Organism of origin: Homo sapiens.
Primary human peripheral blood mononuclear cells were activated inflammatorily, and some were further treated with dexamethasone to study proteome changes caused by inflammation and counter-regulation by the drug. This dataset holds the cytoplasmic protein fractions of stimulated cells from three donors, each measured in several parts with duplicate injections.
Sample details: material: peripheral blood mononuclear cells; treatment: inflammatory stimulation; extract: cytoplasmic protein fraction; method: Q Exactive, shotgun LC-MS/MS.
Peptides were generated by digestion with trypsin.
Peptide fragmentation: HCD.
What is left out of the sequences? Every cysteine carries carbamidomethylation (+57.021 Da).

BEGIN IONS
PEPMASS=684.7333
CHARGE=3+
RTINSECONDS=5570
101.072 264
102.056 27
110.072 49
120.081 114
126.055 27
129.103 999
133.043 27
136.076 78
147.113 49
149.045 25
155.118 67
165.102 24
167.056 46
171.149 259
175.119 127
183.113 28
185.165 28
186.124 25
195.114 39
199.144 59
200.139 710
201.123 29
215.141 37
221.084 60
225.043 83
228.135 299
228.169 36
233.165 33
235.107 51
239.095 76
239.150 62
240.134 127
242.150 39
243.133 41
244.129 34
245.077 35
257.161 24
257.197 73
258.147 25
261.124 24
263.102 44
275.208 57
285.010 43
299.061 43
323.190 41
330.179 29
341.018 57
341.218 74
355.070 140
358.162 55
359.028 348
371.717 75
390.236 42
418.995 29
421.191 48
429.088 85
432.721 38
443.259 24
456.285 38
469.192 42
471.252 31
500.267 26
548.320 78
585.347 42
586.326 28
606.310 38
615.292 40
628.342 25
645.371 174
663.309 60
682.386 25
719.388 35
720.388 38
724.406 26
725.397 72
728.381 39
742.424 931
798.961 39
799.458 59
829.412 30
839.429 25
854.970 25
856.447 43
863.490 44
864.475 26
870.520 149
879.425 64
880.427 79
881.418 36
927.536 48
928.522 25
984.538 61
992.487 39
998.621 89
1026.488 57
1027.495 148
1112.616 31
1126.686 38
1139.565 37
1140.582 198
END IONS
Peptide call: VVKELEDLQKKPPPYLR
Estimated confidence: firm
Calculated mass: 2051.1779 Da
Cleavages seen: 10 of 16
Taxon: Homo sapiens
Neutral mass: 2051.178 Da
Residues whose order the peaks leave open: L5-L8, P14-L16
Annotation:
ion	m/z
imm Q	101.072
imm E	102.056
imm Y	136.076
b3-H2O++	155.118
a2+	171.149
y1+	175.119
b2+	199.144
y5++	323.190
int LED	358.162
y6++	371.717
b4+	456.285
y4+	548.320
y5-NH3+	628.342
y5+	645.371
y6-NH3+	725.397
y6+	742.424
y13++	798.961
y13++ M+1	799.458
y14-NH3++	854.970
y14++	863.490
y7+	870.520
y15++	927.536
y8+	998.621
y9+	1126.686